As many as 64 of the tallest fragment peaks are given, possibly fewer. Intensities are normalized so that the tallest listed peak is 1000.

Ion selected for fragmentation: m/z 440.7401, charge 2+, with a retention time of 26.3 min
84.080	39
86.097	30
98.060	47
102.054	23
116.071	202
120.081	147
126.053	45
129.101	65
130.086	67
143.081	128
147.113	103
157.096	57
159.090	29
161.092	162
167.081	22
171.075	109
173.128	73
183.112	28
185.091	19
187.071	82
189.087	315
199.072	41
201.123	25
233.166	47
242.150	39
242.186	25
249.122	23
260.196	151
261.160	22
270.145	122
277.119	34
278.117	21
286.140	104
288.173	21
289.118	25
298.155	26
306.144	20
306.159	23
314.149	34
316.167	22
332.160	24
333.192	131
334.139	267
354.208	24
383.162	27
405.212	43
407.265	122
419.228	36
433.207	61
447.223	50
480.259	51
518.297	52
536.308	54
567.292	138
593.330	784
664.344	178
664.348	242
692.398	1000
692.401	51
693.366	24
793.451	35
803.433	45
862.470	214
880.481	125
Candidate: STVGEFLK
Match confidence: 99%
Next best: n/a
PTMs: none | Elemental formula: C40H65N9O13 | Calculated monoisotopic mass: 879.4702 Da | Mass error: -5.1 ppm | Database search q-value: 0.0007 | Neutral mass: 879.466 Da | Order not shown by the fragments: none
Identified fragments: 692.40 [y6], 593.33 [y5], 189.09 [b2], 334.14 [internal GEF], 161.09 [a2], 260.20 [y2], 120.08 [imm. F], 880.48 [precursor], 407.27 [y3], 270.15 [b3-H2O], 171.08 [b2-H2O], 286.14 [internal VGE], 147.11 [y1], 187.07 [internal GE], 173.13 [internal TV-CO], 130.09 [y1-NH3], 129.10 [y1-H2O], 433.21 [internal VGEF], 157.10 [internal VG], 536.31 [y4], 518.30 [y4-H2O], 447.22 [internal GEFL], 233.17 [internal FL-CO], 84.08 [imm. K-NH3], 793.45 [y7], 277.12 [internal EF], 86.10 [imm. L/I], 183.11 [internal TV-H2O], 201.12 [internal TV], 242.19 [y2-H2O], 102.05 [imm. E], 249.12 [internal EF-CO], 261.16 [internal FL]

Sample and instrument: Origin (species): Schistosoma haematobium. Recorded for this sample: run type: fraction series; strain: Egyptian strain; extract: OFFGEL fraction, trypsin digest; fraction: 9. Digestion enzyme: trypsin. The instrument in this experiment was TripleTOF 5600.